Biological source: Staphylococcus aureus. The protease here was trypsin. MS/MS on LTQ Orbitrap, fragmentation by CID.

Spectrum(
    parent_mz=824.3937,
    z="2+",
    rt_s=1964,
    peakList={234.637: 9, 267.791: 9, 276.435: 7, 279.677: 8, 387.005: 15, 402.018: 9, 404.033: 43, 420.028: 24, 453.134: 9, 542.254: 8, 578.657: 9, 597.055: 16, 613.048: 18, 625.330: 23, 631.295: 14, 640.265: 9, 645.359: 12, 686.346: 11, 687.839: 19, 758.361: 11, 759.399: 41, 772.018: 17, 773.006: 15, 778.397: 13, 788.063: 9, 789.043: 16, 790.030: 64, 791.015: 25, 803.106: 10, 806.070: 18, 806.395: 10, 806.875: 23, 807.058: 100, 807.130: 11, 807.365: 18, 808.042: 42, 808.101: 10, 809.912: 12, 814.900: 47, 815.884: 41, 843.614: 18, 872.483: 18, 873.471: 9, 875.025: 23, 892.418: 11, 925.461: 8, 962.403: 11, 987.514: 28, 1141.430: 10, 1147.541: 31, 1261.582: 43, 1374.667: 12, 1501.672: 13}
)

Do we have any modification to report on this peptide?
Yes, the following: carbamidomethylation on C5.

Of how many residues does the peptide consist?
It contains 14 residues.

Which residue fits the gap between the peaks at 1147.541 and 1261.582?
The match is asparagine (N): gap 114.041, residue mass 114.043.

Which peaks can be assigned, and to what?
1261.582 is y11+ | 759.399 is y7+ | 815.884 is parent-NH3++ | 1147.541 is y10+ | 987.514 is y9+ | 687.839 is y12++ | 872.483 is y8+ | 631.295 is y11++ | 1501.672 is b13+ | 1374.667 is y12+ | 645.359 is y6+

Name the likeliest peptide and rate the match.
WSLNC[Carbamidomethyl]DINNEAALK (prob. 99%)

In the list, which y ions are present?
y6, y7, y8, y9, y10, y11 and y12.

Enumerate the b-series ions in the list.
b13.